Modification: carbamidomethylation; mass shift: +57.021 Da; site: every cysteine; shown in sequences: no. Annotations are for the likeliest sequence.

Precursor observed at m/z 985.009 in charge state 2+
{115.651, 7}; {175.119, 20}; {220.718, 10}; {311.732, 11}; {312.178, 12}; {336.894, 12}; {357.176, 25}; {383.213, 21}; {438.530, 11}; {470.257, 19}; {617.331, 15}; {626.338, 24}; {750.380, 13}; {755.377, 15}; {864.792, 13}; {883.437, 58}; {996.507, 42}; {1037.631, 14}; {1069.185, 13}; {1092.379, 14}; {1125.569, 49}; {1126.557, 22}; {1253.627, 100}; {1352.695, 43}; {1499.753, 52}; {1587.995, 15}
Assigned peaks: 175.119 -> y1, 312.178 -> y2, 357.176 -> b4, 383.213 -> y3, 470.257 -> b5, 617.331 -> b6, 626.338 -> y6, 750.380 -> y13(2+), 755.377 -> y7, 883.437 -> y8, 996.507 -> y9, 1125.569 -> y10, 1253.627 -> y11, 1352.695 -> y12, 1499.753 -> y13
Proposed sequence: GELGIFVQEIQEGSVAHR (very strong, 99%)
Monoisotopic mass: 1968.0065 Da
Bond coverage: 12 of 17

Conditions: This one is from Homo sapiens. Protein digestion was performed with trypsin. The experiment used HCD for fragmentation.